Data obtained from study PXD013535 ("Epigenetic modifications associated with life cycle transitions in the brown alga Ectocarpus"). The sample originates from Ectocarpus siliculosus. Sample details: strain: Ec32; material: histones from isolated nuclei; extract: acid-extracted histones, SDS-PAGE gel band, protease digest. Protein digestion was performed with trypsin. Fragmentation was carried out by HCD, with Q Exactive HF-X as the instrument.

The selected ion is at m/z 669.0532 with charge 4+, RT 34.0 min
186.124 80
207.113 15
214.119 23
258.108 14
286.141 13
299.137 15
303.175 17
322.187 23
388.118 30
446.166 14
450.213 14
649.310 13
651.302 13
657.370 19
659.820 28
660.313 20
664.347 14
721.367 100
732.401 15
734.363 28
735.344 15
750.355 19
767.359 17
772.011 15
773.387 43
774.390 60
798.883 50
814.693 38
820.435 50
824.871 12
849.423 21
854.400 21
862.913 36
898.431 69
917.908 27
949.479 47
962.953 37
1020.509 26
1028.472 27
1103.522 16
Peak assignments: 732.401 is y7, 734.363 is y13 2+, 798.883 is y14 2+ +E, 862.913 is y15 2+ +Q, 898.431 is y16 2+ +A, 962.953 is y17 2+ +E, 1028.472 is y18 2+ +M, 214.119 is b2 +NV, 657.370 is y6-H2O, 854.400 is y15-NH3 2+, 186.124 is a2
Suggested sequence: NVQEM[Oxidation]MEAQEEGREYTGTSRPSK
Chance of being right: 0.80
Other candidates: NVQEMM[Oxidation]EAQEEGREYTGTSRPSK (prob. 0.10)
Protein: Uncharacterized protein (Esi_0143_0009, D7FKB3)
Protein positions: 209-231
Protein's organism: Ectocarpus siliculosus